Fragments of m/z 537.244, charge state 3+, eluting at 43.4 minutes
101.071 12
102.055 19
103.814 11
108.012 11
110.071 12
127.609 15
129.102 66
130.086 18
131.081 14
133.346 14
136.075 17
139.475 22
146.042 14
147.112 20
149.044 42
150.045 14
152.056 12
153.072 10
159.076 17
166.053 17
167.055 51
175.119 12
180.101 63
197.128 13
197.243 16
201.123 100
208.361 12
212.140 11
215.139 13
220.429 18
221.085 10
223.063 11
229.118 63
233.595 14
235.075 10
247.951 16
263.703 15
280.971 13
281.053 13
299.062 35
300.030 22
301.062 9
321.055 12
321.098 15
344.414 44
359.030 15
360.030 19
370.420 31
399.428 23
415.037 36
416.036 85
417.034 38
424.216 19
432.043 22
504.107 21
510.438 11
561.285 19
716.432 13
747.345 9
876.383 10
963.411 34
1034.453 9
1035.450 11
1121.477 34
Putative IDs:
#1 VEIM[+15.9949]SASEGEHGGYK (very strong, 99%)
Mods: oxidation on M4
Calculated mass: 1608.7090 Da
Intensity explained: 32%
Bonds covered: 9 of 14
Source protein: Peptide chain release factor 1 (prfA, P0A7I2)
Order not fixed by the main ion series: V1-E2, I3-M4, G9-E10, G12-Y14
Matched peaks: 102.055 [imm E] | 110.071 [imm H] | 129.102 [y1-H2O] | 130.086 [y1-NH3] | 136.075 [imm Y] | 147.112 [y1] | 201.123 [a2] | 229.118 [b2] | 424.216 [y4] | 561.285 [y5] | 747.345 [y7] | 876.383 [y8] | 963.411 [y9] | 1034.453 [y10] | 1035.450 [y10 13C] | 1121.477 [y11]

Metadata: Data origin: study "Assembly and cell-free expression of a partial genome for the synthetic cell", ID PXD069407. The digestion used trypsin. Instrument = Q Exactive.